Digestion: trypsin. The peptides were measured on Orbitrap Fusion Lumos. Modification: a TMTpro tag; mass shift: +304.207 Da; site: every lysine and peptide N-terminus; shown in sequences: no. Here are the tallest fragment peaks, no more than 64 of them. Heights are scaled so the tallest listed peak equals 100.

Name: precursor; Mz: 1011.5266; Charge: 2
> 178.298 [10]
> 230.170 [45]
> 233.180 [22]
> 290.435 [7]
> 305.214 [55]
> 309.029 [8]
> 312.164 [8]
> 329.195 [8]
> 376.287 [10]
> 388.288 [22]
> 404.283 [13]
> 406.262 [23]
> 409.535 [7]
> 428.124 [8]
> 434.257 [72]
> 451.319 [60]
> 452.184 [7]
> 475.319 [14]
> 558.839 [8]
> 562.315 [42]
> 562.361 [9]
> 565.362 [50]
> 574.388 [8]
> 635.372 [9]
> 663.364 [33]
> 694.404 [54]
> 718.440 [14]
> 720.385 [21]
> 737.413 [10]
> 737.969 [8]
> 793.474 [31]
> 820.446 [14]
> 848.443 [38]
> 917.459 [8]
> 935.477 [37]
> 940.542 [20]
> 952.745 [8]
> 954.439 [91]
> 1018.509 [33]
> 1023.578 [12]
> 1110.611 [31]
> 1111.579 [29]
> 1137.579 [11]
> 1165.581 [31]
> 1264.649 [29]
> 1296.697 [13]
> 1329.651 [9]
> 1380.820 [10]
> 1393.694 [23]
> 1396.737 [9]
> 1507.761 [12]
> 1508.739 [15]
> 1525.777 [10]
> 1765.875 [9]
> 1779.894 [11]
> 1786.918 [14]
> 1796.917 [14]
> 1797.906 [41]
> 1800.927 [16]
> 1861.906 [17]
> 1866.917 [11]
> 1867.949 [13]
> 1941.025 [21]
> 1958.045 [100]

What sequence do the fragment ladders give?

Precursor m/z 1011.5266, charge 2+, neutral mass 2021.039 Da.

Reading the y ions from the C-terminus, with water plus a proton (19.018) as the start:
y1 451.319: +432.301 = K(+304.21)
y2 565.362: +114.043 = N
y3 694.404: +129.042 = E
y4 793.474: +99.070 = V
y5 940.542: +147.068 = F
Step from the final y ion to the whole peptide (MH+): 1081.50 = a gap that this step does not resolve

b series | from N-terminus | start H+ (1.007):
b1 434.257: +433.250 = E with the terminal +304.21
b2 562.315: +128.058 = Q
b3 663.364: +101.049 = T
b4 720.385: +57.021 = G
b5 848.443: +128.058 = Q
b6 935.477: +87.034 = S

From b 935.477, y 940.542 and the neutral mass: 147.03 = M(+15.99)

The match is the peptide EQTGQSM[+15.9949]FVENK. Its calculated mass is 2021.038 Da.

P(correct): 99%
Ions assigned:
305.214  whole tag
406.262  a1+
434.257  b1+
451.319  y1+
562.315  b2+
565.362  y2+
635.372  a3+
663.364  b3+
694.404  y3+
720.385  b4+
793.474  y4+
820.446  a5+
848.443  b5+
917.459  b6-H2O+
935.477  b6+
940.542  y5+
1018.509  b7-CH4SO+
1023.578  y6-CH4SO+
1110.611  y7-CH4SO+
1165.581  b8-CH4SO+
1264.649  b9-CH4SO+
1393.694  b10-CH4SO+
1396.737  y10-CH4SO+